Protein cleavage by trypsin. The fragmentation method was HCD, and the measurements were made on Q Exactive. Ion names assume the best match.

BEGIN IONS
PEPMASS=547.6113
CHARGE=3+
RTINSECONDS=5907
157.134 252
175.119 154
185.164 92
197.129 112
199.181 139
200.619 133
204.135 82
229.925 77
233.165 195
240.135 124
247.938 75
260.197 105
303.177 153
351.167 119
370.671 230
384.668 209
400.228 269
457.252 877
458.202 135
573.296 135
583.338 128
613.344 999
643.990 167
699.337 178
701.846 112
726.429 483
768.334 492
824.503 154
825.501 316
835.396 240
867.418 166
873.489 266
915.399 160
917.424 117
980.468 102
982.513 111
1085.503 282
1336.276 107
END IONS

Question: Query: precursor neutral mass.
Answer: 1639.812 Da. Working: subtract the proton mass 1.00728 from the m/z, then multiply by 3.

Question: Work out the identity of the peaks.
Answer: y_1 +R 175.119, y_3 +AG 303.177, y_4 +P 400.228, y_4^2+ 200.619, y_5 +G 457.252, y_7 +GV 613.344, y_8 +I 726.429, y_9 +F 873.489, b_2 +(pyro)-QK 240.135, b_6 768.334, b_6^2+ 384.668, b_7 +F 915.399, b_7^2+ 458.202, b_9 +IG 1085.503, b_3-H2O 351.167

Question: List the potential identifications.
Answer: (pyro)-QKEDFHFIGVGPAGR (99%)

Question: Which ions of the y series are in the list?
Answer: y1, y3, y4, y5, y7, y8 and y9.

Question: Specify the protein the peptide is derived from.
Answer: OsmC family peroxiredoxin (aq_1515, O67481), residues 7 to 21.